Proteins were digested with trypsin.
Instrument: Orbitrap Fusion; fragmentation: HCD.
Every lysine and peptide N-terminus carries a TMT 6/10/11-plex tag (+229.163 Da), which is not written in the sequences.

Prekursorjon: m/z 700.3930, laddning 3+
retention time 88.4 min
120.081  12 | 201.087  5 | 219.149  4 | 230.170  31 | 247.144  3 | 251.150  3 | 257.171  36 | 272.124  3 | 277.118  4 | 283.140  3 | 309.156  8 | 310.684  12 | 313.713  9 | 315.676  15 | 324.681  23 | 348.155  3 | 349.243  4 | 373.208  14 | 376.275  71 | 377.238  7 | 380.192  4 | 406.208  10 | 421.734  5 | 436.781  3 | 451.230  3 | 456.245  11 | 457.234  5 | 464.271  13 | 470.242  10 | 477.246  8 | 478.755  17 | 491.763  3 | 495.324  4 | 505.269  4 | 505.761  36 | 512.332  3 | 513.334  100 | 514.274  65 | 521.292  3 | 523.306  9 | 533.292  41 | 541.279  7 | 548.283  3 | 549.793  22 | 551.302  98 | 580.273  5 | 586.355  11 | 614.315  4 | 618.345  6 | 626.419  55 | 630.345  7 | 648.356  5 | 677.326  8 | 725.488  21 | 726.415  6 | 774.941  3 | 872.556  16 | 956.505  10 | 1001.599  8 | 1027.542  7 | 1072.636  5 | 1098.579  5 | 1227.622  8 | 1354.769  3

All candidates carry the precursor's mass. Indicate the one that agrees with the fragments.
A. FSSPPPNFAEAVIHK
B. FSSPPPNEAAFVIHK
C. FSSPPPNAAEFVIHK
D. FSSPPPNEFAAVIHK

C fits best.

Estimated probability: 99%
Ions assigned:
376.275 → y1
513.334 → y2
257.171 → y2²⁺
626.419 → y3
313.713 → y3²⁺
725.488 → y4
872.556 → y5
436.781 → y5²⁺
1001.599 → y6
1072.636 → y7
1354.769 → y10
726.415 → y11²⁺
774.941 → y12²⁺
377.238 → b1
464.271 → b2
551.302 → b3
648.356 → b4
956.505 → b7
1027.542 → b8
1098.579 → b9
1227.622 → b10
495.324 → y2-H2O
533.292 → b3-H2O
630.345 → b4-H2O
349.243 → a1
523.306 → a3
201.087 → internal AE
219.149 → internal FV-CO
247.144 → internal FV
251.150 → internal IH
272.124 → internal SSP
277.118 → internal EF
283.140 → internal PNA
309.156 → internal PPN
348.155 → internal AEF
380.192 → internal PPNA
406.208 → internal PPPN
451.230 → internal PPNAA
477.246 → internal PPPNA
548.283 → internal PPPNAA
580.273 → internal PPNAAE
120.081 → imm F
230.170 → cleaved tag